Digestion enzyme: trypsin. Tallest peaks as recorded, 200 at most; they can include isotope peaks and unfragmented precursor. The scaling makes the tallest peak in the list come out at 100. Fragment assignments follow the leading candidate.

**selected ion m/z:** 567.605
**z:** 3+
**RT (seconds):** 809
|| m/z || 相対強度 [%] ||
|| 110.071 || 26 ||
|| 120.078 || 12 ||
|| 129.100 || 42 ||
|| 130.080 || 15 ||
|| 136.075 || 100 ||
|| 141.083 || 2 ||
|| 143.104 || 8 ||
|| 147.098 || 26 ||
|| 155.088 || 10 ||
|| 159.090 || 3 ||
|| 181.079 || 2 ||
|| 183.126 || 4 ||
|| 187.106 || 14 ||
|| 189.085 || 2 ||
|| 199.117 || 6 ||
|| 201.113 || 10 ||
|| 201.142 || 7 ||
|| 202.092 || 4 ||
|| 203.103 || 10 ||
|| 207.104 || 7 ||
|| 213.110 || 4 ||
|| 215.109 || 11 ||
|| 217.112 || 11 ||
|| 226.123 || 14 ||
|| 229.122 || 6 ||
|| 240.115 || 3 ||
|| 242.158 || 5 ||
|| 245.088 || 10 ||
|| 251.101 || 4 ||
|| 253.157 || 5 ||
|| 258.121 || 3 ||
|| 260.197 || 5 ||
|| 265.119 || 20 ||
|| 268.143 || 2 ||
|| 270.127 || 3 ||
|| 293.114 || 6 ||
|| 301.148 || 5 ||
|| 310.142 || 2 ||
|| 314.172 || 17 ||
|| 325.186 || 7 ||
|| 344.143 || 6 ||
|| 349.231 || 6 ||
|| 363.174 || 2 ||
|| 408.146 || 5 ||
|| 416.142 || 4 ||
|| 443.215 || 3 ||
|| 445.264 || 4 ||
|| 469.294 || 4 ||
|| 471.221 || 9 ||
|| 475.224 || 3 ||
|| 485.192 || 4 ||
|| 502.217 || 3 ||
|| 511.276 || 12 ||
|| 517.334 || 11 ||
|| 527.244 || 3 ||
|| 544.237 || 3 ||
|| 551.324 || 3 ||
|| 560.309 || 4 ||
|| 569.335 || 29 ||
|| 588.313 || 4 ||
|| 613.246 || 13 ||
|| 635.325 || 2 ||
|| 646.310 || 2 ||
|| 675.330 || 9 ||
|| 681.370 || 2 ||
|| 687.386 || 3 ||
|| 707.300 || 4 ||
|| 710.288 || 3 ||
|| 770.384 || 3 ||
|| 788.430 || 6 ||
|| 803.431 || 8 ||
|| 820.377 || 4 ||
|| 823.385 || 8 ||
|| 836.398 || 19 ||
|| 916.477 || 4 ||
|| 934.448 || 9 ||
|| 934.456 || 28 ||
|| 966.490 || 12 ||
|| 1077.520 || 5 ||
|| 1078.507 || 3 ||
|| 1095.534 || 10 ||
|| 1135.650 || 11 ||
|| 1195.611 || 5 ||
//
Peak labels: 136.075 is imm Y | 265.119 is a2 | 314.172 is int(DVV) | 966.490 is y8 | 1095.534 is y9 | 675.330 is y6 | 803.431 is y7 | 293.114 is b2 | 408.146 is b3 | 1077.520 is y9-H2O | 260.197 is y2 | 560.309 is y5 | 416.142 is int(DDNA) | 443.215 is int(EDVV) | 1078.507 is y9-NH3
Possible identities:
1) YEDVVEYKDDNAIK | 0.99
Elemental formula: C75H113N17O28 | Bond coverage: 8 of 13 | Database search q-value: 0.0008 | Observed mass: 1699.793 Da